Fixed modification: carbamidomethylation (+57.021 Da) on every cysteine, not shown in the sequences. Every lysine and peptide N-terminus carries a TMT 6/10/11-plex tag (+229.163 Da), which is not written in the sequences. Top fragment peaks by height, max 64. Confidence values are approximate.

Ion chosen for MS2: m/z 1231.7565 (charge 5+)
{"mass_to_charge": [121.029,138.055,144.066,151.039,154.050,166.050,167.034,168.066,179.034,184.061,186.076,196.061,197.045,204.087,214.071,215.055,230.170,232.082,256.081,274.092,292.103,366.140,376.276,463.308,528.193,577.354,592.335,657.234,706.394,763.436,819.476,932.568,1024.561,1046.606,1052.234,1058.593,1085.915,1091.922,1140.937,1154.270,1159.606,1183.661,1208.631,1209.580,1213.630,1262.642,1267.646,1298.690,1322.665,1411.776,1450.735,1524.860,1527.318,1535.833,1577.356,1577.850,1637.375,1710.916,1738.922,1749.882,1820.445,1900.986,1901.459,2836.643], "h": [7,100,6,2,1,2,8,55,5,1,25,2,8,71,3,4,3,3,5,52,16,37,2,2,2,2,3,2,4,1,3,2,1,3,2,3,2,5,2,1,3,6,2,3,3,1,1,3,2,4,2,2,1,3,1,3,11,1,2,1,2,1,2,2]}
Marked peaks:
  376.28 y1
  463.31 y2
  577.35 y3
  706.39 y4
  819.48 y5
  932.57 y6
  1046.61 y7
  1183.66 y8
  592.34 y8^2
  1298.69 y9
  1411.78 y10
  1524.86 y11
  138.06 HexNAc fragment oxonium
  144.07 HexNAc fragment oxonium
  168.07 HexNAc-2H2O oxonium
  186.08 HexNAc-H2O oxonium
  204.09 HexNAc oxonium
  274.09 NeuAc-H2O oxonium
  292.10 NeuAc oxonium
  366.14 HexHexNAc oxonium
  528.19 Hex2HexNAc oxonium
  657.23 HexHexNAcNeuAc oxonium
  1091.92 Y1^3
  1159.61 Y2^3
  1213.63 Y3^3
  1267.65 Y4^3
  1535.83 Y0^2
  1637.38 Y1^2
  1738.92 Y2^2
  230.17 intact tag
Ranking:
- AFENVTDLQWLILDHNLLENSK with an N-glycan of about 3082 Da, composition not settled, taking the precursor as the M+2 isotope peak - 90%

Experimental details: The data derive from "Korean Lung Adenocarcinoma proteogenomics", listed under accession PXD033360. Taxon: Homo sapiens. The protease used was trypsin. Peptides were fragmented with HCD and the spectra were recorded on Q Exactive.